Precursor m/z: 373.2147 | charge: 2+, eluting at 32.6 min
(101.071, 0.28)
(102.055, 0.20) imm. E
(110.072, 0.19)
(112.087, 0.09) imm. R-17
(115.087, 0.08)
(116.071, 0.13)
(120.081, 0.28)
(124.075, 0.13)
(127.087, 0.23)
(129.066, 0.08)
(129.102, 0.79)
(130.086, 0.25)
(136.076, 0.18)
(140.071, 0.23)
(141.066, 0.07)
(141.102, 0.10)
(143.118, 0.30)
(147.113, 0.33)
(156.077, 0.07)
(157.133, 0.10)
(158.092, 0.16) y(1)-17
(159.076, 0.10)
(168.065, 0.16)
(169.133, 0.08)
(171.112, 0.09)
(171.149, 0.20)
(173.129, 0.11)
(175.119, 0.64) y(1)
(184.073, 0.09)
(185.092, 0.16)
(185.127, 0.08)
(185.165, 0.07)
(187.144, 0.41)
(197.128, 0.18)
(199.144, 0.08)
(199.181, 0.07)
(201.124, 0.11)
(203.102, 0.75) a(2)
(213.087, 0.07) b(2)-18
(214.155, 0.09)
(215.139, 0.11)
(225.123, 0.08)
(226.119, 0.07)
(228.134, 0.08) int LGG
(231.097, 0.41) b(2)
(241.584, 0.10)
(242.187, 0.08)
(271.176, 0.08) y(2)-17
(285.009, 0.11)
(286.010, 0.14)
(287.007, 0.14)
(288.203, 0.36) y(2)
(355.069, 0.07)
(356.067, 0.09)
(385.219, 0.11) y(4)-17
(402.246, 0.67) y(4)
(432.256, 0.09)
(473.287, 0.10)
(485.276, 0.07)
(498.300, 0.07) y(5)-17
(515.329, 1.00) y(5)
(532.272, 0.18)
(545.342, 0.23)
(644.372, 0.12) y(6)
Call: TELGGLR
Confidence: 98%
Mass error: +2.5 ppm
Intensity explained: 39%
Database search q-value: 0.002
Source protein: 60S ribosomal protein L35 (D9Q98_000024, A0A9D4TXF2)
Taxon: Chlorella vulgaris
Neutral mass: 744.415 Da
Order not fixed by the main ion series: none

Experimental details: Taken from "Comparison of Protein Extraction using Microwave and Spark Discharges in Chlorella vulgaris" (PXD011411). The biological material was derived from Chlorella vulgaris. Sample details: material: whole cells; treatment: spark discharge; extract: pellet; time: directly processed. Protein digestion was performed with trypsin. Instrument and fragmentation method: Q Exactive, HCD.